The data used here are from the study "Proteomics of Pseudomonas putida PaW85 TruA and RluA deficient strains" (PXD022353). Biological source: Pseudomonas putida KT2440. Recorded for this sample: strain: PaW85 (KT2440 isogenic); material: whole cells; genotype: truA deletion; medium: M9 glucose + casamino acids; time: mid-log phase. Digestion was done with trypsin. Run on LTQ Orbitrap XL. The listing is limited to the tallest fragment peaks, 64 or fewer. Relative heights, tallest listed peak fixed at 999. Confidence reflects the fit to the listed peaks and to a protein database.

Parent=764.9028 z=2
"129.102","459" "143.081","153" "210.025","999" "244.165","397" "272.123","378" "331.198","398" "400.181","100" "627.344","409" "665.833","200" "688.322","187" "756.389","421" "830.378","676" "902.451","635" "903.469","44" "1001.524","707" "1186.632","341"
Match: AAEAGKVTLANGDSPK
Confidence in the match: 0.99
Other possibilities: n/a
Modifications: none | Calculated mass: 1527.7893 Da | Mass error: +1.2 ppm | Explained intensity: 71% | Cleavages seen: 9 of 15 | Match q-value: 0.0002 | Measured neutral mass: 1527.791 Da | Residues the ladder does not order: T8-L9, A10-D13, P15-K16
Annotation: 129.102 is y1-H2O; 143.081 is b2; 244.165 is y2; 272.123 is b3; 331.198 is y3; 400.181 is b5; 627.344 is b7; 688.322 is y7; 756.389 is prec-NH3++; 902.451 is y9; 1001.524 is y10; 1186.632 is y12